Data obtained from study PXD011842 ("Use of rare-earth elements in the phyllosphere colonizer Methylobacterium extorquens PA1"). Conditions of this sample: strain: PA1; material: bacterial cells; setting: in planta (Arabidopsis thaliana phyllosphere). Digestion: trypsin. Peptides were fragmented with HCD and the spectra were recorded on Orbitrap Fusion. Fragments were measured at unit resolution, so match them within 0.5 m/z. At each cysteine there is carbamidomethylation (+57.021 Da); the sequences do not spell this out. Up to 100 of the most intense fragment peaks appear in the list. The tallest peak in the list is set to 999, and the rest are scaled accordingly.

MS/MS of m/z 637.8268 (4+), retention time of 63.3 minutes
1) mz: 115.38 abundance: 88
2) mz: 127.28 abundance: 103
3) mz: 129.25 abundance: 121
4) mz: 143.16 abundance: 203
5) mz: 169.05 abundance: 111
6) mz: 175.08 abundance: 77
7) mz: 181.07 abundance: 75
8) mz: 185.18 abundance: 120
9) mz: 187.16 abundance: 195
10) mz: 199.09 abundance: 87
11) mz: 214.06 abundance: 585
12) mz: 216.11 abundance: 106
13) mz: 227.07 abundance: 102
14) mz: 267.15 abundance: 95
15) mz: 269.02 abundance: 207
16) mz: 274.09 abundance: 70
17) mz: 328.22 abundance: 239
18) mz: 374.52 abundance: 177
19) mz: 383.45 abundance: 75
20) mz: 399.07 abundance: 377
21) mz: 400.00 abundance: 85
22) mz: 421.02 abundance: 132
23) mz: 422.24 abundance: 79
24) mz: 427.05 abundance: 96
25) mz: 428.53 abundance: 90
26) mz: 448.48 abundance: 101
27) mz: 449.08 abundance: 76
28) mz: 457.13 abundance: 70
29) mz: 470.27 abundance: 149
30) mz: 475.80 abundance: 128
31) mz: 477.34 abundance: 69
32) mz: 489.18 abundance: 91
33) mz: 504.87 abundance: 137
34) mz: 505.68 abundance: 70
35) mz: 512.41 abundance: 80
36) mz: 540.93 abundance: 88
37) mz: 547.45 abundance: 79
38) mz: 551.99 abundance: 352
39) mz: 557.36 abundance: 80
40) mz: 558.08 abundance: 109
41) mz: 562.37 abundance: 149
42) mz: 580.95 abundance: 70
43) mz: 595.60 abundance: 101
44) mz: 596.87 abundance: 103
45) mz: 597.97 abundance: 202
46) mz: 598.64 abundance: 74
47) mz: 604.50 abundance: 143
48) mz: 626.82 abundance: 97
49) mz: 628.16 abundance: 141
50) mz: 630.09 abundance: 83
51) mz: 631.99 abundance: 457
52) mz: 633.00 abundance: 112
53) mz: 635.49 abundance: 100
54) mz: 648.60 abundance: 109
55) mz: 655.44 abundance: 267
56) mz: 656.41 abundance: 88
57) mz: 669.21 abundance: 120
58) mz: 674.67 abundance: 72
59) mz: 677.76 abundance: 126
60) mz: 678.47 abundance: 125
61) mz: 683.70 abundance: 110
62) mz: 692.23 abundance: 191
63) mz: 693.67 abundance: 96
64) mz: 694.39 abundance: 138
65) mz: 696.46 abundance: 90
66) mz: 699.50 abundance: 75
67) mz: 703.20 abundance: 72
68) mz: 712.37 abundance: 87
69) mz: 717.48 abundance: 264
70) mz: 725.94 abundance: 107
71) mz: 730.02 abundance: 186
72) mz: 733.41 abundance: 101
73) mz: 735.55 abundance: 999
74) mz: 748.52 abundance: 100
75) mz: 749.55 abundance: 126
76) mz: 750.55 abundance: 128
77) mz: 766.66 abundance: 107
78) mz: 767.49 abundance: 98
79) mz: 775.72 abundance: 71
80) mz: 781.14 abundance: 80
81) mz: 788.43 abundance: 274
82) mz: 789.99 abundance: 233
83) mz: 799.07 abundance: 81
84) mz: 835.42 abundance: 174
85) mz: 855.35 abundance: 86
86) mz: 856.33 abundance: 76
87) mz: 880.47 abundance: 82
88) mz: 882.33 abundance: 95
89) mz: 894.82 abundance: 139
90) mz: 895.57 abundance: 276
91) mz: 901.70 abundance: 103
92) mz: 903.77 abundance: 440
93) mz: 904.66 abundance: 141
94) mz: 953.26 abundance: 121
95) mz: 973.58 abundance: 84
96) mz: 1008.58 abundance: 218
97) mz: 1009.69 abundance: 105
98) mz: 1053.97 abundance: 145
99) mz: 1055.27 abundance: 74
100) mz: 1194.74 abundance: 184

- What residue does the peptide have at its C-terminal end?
  It is arginine (R).

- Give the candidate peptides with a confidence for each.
  AAAMPGEDPATLKTPEELAPHFVR
Reliability: very high

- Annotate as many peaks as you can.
  735.55 → y20³⁺
214.06 → b3
903.77 → y16²⁺
655.44 → y5
143.16 → b2
1194.74 → y10
648.60 → y11²⁺
656.41 → y5 M+1
712.37 → y12²⁺
855.35 → y15²⁺ or b17²⁺
175.08 → y1
274.09 → y2

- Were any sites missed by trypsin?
  The count is 1, after K13.

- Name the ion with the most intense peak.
  The peak at m/z 735.55 comes from y20³⁺, that is, the last 20 residues (PGEDPATLKTPEELAPHFVR), charge 3+.

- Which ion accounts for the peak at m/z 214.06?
  At m/z 214.06 the ion is b3, which denotes the first 3 residues (AAA), charge 1+.

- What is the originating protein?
  SDR family NAD(P)-dependent oxidoreductase (KEC54_22170, A0AAX3WQI0), residues 197 to 220; number of other genes with the same peptide: 1.